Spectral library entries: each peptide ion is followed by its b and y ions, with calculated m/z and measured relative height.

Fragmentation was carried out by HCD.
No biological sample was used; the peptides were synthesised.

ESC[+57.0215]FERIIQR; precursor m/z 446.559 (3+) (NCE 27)
175.119	4	y1
208.634	1	y3++
217.082	1	b2
265.176	1	y4++
303.178	9	y2
343.227	17	y5++
377.113	1	b3
407.748	50	y6++
416.262	10	y3
481.283	100	y7++
529.346	4	y4
561.298	46	y8++
604.814	16	y9++

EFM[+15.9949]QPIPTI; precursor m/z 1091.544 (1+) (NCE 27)
233.150	3	y2
330.202	100	y3
424.154	25	b3
540.339	48	y5
552.212	57	b4
649.265	36	b5
668.398	9	y6
762.349	88	b6
815.433	3	y7
960.450	6	b8

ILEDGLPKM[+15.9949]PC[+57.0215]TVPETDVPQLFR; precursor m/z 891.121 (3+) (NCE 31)
175.119	4	y1
227.175	15	b2
322.187	3	y2
330.695	1	y5++
356.218	4	b3
435.271	2	y3
471.245	3	b4
528.266	10	b5
601.314	13	y10++
641.350	9	b6
660.383	34	y5
738.403	3	b7
759.451	31	y6
784.397	2	b14++
829.914	1	y14++
866.498	2	b8
874.478	8	y7
899.442	1	b16++
975.526	19	y8
1013.534	5	b9
1016.006	6	y17++
1104.568	8	y9
1158.572	2	y20++
1201.621	100	y10
1300.690	4	y11
1371.665	1	b12
1401.737	3	y12
1470.733	2	b13
1658.821	5	y14

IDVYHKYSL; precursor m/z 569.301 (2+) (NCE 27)
132.102	9	y1
219.134	34	y2
229.118	61	b2
324.179	7	y5++
328.187	36	b3
405.711	17	y6++
455.245	84	y7++
460.237	9	b7++
503.753	29	b8++
510.292	31	y4
512.759	100	y8++
628.309	11	b5
647.351	66	y5
756.404	15	b6
810.414	63	y6
909.483	36	y7
919.467	18	b7
1006.499	10	b8
1024.510	58	y8

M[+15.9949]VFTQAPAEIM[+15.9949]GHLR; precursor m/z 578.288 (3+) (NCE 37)
175.119	31	y1
247.111	51	b2
288.203	24	y2
315.163	5	y5++
371.705	14	y6++
394.180	53	b3
425.262	17	y3
471.745	6	y8++
482.283	55	y4
495.227	7	b4
520.271	77	y9++
555.790	21	y10++
623.286	7	b5
629.319	53	y5
694.323	23	b6
742.403	33	y6
871.445	33	y7
942.483	40	y8
1039.535	100	y9
1110.572	21	y10

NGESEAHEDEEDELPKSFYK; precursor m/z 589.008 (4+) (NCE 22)
147.113	1	y1
172.072	3	b2
301.114	2	b3
385.216	1	y6++
441.758	1	y7++
506.279	1	y8++
563.793	1	y9++
589.269	100	y14+++
612.948	7	y15+++
628.314	1	y10++
655.962	3	y16+++
684.973	16	y17+++
692.835	1	y11++
727.987	5	y18+++
746.994	8	y19+++
814.870	1	y13++

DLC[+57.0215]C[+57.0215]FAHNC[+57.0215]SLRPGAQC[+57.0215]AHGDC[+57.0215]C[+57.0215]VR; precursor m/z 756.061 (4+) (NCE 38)
175.119	81	y1
229.118	44	b2
389.149	24	b3
452.182	31	y7++
594.249	99	y4
752.319	15	y19+++
752.649	37	b19+++
766.297	100	y6
767.285	27	b6
880.377	15	b15++
903.356	45	y7
922.409	24	y16++
944.406	15	b16++
1002.424	46	y17++
1059.446	96	y18++
1059.940	88	b18++
1128.469	29	b19++
1163.494	25	y20++
1487.594	22	y13

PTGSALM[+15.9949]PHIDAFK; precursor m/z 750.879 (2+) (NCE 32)
147.113	29	y1
199.108	24	b2
256.129	6	b3
294.181	15	y2
343.161	5	b4
365.218	16	y3
414.198	5	b5
480.245	20	y4
527.282	13	b6
568.774	6	b11++
593.329	14	y5
604.292	3	b12++
651.829	5	y12++
702.353	4	y13++
730.388	14	y6
827.441	100	y7
974.476	17	y8
1087.560	14	y9
1136.541	5	b11
1158.598	11	y10
1302.651	19	y12
1403.699	11	y13

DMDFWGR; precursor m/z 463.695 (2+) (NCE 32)
175.119	14	y1
232.140	19	y2
247.075	18	b2
362.102	14	b3
418.220	32	y3
565.288	59	y4
680.315	100	y5

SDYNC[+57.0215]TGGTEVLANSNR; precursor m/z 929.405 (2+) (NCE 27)
175.119	8	y1
203.066	6	b2
289.162	8	y2
366.130	14	b3
376.194	21	y3
480.173	20	b4
490.237	40	y4
561.274	68	y5
640.203	15	b5
674.358	70	y6
689.823	3	y13++
741.251	4	b6
746.844	5	y14++
773.426	31	y7
798.272	2	b7
828.376	4	y15++
855.294	3	b8
902.469	27	y8
956.341	3	b9
1003.517	20	y9
1060.538	37	y10
1085.384	4	b10
1117.560	100	y11
1184.452	6	b11
1218.607	72	y12
1297.536	2	b12
1378.638	37	y13
1482.617	2	b14
1492.681	12	y14
1655.744	2	y15

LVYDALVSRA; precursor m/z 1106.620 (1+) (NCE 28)
213.160	1	b2
246.156	2	y2
333.188	3	y3
376.223	1	b3
432.257	2	y4
491.250	2	b4
545.341	4	y5
562.287	14	b5
616.378	100	y6
675.371	14	b6
731.405	3	y7
774.440	7	b7
861.472	1	b8
1017.573	13	b9

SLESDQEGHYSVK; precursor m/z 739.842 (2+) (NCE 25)
147.113	21	y1
201.123	61	b2
246.181	10	y2
330.166	26	b3
333.213	25	y3
417.198	8	b4
496.277	23	y4
531.746	6	y9++
532.225	8	b5
575.262	45	y10++
633.336	10	y5
639.784	100	y11++
690.357	35	y6
696.326	21	y12++
789.326	6	b7
819.400	24	y7
947.458	22	y8
983.406	12	b9
1062.485	28	y9
1146.470	16	b10
1149.517	72	y10
1233.502	9	b11
1278.560	53	y11
1332.570	11	b12